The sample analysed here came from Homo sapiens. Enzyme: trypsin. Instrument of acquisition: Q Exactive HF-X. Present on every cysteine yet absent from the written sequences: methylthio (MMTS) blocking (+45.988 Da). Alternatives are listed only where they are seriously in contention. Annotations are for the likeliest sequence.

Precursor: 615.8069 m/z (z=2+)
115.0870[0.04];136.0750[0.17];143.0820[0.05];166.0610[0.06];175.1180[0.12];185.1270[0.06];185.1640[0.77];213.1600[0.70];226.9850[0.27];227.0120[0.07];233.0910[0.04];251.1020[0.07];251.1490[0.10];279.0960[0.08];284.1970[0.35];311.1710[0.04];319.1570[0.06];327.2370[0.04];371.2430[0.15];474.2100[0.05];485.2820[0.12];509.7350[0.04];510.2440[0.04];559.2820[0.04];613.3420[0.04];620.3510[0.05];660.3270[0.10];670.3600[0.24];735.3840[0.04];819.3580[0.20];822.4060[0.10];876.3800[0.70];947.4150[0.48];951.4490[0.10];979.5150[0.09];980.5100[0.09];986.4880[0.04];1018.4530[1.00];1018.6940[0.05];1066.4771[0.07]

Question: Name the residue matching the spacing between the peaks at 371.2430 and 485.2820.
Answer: The interval measures 114.0390 and matches asparagine (N), residue mass 114.0429.

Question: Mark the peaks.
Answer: {"1018.4530": "y(10)", "185.1640": "a(2)", "876.3800": "y(8)", "213.1600": "b(2)", "947.4150": "y(9)", "284.1970": "b(3)", "670.3600": "y(6)", "819.3580": "y(7)", "371.2430": "y(3)", "175.1180": "y(1)", "485.2820": "y(4)", "185.1270": "int LA", "474.2100": "y(9)^2", "143.0820": "int AA", "115.0870": "int AA-CO", "613.3420": "y(5)", "509.7350": "y(10)^2", "311.1710": "int NPV"}

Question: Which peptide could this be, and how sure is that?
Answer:
1. VLAAGCGQNPVR - very strong

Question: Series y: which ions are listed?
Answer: y1, y3, y4, y5, y6, y7, y8, y9 and y10.

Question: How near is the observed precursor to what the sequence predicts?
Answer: From the calculated m/z, 615.8077, an error of -1.3 ppm follows.

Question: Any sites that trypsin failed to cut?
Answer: No missed cleavages.

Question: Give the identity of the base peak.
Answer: Peak at m/z 1018.4530, assigned y(10): the last 10 residues (AAGCGQNPVR), charge 1+.